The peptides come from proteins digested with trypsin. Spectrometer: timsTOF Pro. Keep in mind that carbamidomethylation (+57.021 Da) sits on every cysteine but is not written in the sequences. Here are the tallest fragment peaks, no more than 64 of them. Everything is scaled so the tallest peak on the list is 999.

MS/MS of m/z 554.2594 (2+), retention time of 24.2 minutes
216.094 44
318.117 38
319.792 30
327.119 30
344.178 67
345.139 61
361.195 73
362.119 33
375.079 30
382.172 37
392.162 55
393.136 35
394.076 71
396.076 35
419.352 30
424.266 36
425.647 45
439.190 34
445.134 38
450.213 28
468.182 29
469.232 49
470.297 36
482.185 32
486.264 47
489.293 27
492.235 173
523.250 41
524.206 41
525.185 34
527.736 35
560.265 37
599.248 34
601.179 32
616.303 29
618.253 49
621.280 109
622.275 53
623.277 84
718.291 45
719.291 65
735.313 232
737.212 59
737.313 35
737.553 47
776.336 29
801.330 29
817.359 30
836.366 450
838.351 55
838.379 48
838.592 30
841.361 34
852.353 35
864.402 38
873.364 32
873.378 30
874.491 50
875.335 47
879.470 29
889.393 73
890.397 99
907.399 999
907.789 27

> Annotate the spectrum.
y2 361.20
y3 492.24
y4 621.28
y5 735.31
y6 836.37
y7 907.40
b6 616.30
y2-NH3 344.18
y5-NH3 718.29
y7-H2O 889.39
y7-NH3 890.40
b5-H2O 469.23
internal TN 216.09
internal TNE 345.14

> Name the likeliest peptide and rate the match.
SLATNEMWR
How sure: confident, 99%
Close rivals: none found

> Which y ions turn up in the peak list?
y2, y3, y4, y5, y6 and y7.

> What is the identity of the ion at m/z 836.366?
The peak at m/z 836.366 is the ion y6, which here means the last 6 residues (TNEMWR), charge 1+.

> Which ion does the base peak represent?
The ion observed at m/z 907.399 is y7. It represents the last 7 residues (ATNEMWR), charge 1+.

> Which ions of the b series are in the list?
b6.